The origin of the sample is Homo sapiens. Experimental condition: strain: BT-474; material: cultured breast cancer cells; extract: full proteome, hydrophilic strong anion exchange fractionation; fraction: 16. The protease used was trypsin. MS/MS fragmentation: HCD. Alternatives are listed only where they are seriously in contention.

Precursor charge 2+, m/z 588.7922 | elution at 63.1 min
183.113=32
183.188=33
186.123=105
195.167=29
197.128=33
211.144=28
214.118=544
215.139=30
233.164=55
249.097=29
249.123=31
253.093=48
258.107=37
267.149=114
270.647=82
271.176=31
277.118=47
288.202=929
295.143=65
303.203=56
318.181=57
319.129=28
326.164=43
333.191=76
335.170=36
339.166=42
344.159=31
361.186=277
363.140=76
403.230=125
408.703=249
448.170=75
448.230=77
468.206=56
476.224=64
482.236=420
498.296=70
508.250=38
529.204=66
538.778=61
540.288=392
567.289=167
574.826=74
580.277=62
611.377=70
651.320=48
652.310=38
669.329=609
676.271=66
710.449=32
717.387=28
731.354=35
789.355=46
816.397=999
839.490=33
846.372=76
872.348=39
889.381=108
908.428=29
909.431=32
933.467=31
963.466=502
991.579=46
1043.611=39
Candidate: (+43.01)-GLFFEHDLR
Match confidence: 99%
Modifications: carbamylation on the N-terminus
Calculated monoisotopic mass: 1175.5724 Da
Mass error: -2.1 ppm
Intensity explained: 78%
Backbone bonds with an ion: 7 of 8
Organism: Homo sapiens
Neutral mass: 1175.570 Da
Fragment assignments: {"186.12": "a2", "214.12": "b2", "249.12": "int FE-CO", "253.09": "int HD", "267.15": "int FF-CO", "270.65": "y4^2", "271.18": "y2-NH3", "277.12": "int FE", "288.20": "y2", "295.14": "int FF", "326.16": "y5-H2O^2", "333.19": "a3", "335.17": "y5^2", "361.19": "b3", "403.23": "y3", "408.70": "y6^2", "482.24": "y7^2", "508.25": "b4", "529.20": "int FEHD", "538.78": "y8^2", "540.29": "y4", "580.28": "prec-NH3^2", "651.32": "y5-H2O", "652.31": "y5-NH3", "669.33": "y5", "816.40": "y6", "889.38": "b7", "963.47": "y7"}